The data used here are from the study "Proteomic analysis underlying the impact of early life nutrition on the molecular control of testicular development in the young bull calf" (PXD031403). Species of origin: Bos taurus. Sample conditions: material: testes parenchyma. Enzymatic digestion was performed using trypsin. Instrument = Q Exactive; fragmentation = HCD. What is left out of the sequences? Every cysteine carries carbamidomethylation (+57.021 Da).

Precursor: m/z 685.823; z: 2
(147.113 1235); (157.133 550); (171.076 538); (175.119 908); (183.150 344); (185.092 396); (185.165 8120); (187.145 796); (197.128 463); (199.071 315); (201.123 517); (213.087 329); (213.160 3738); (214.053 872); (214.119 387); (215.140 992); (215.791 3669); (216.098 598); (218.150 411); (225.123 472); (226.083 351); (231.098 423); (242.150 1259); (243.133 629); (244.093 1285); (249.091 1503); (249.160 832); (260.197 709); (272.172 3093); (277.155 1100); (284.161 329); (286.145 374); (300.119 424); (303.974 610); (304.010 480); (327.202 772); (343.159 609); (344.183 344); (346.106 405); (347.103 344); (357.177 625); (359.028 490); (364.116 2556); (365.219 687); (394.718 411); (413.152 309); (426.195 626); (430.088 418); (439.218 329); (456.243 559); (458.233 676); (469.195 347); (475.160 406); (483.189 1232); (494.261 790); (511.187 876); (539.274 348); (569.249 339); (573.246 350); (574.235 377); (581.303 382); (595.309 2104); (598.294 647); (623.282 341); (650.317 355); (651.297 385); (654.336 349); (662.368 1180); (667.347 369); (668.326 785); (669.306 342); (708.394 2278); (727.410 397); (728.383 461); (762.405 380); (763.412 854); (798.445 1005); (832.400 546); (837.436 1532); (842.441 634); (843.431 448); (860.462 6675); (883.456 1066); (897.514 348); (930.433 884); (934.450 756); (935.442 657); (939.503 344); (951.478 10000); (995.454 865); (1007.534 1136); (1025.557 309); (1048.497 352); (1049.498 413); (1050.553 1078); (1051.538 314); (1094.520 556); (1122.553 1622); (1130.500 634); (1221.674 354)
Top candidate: TM[Oxidation]DFPTPATAFR - secure
Mods: oxidation on M2
Elemental formula: C61H91N15O19S
Calculated mass: 1369.6336 Da
Intensity explained: 21%
Bond coverage: 6 of 11
Protein: NFU1 iron-sulfur cluster scaffold homolog, mitochondrial (NFU1, Q2KJF3)
Location: 84-95
Measured neutral mass: 1369.631 Da
Interpreted peaks: y1 (175.119); y6 (662.368); y7 (763.412); y8 (860.462); y9 (1007.534); y10 (1122.553); b2 (249.091); b3 (364.116); b4 (511.187); y8-NH3 (843.431); b2-CH4SO (185.092); b3-CH4SO (300.119); b3-H2O (346.106); a4 (483.189)